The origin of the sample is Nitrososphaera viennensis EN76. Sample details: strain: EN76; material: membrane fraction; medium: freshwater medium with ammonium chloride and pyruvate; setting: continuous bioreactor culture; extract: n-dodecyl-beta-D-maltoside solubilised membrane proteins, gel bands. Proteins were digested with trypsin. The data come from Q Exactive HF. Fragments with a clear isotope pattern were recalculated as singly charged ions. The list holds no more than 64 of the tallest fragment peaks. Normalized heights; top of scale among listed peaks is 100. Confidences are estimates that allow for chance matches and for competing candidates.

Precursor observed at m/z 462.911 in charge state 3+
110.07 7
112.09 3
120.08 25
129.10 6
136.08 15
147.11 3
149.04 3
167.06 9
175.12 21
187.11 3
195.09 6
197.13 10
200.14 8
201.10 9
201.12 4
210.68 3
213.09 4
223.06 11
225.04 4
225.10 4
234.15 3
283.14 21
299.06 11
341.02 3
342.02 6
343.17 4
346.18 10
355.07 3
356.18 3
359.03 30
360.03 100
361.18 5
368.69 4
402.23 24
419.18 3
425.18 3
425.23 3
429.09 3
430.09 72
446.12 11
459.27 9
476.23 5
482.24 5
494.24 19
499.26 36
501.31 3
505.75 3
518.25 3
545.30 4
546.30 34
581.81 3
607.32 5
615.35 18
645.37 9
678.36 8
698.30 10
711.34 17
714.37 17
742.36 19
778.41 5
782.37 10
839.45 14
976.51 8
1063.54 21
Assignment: (pyro)-QIVSHGHVSIGNR
Reliability: very strong, 99%
Chemical formula: C59H95N21O18
Theoretical neutral mass: 1385.7164 Da
Share of listed intensity explained: 24%
Bonds covered: 9 of 12
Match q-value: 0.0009
Protein match: Small ribosomal subunit protein uS4 (rps4p, A0A060HHK3)
Taxon: Nitrososphaera viennensis
Neutral mass: 1385.711 Da
Stretches of unproven order: Q1-I2, G6-H7, G11-N12
Peaks accounted for: 110.07 immonium H, 112.09 immonium R-NH3, 175.12 y1, 197.13 a2, 346.18 y3, 419.18 int. SHGH, 459.27 y4, 546.30 y5, 581.81 y11 2+, 645.37 y6, 714.37 a7, 742.36 b7, 839.45 y8, 976.51 y9, 1063.54 y10